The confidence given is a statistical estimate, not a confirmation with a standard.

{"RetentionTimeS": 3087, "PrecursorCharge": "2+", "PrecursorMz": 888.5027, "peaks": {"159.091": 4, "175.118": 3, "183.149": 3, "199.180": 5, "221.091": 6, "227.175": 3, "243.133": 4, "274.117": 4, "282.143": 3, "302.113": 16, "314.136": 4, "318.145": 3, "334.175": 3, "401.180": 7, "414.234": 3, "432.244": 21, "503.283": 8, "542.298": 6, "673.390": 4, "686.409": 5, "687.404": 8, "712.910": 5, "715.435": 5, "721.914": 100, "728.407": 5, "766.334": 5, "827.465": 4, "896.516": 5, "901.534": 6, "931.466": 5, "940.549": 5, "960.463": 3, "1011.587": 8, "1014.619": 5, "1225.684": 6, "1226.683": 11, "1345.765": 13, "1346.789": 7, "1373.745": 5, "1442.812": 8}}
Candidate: YGLPPSFLSVVLAPSTK (99%)
Mods: none | Formula: C85H134N18O23 | Mass error: +2.2 ppm | Intensity explained: 59% | Precursor neutral mass: 1774.991 Da
Marked peaks: 432.24: y4+, 503.28: y5+, 715.44: y7+, 901.53: y9+, 1014.62: y10+, 1345.77: y13+, 673.39: y13++, 1442.81: y14+, 721.91: y14++, 221.09: b2+, 334.18: b3+, 414.23: y4-H2O+, 712.91: y14-H2O++, 282.14: int PPS, 542.30: int PPSFL

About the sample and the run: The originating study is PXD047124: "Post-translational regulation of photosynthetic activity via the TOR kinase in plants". The sample was prepared from Nicotiana benthamiana. Experimental condition: material: leaf; treatment: biotin labelling; time: 30 min; extract: streptavidin enrichment of biotinylated proteins. The proteins underwent trypsin digestion. Instrument: Q Exactive, HCD.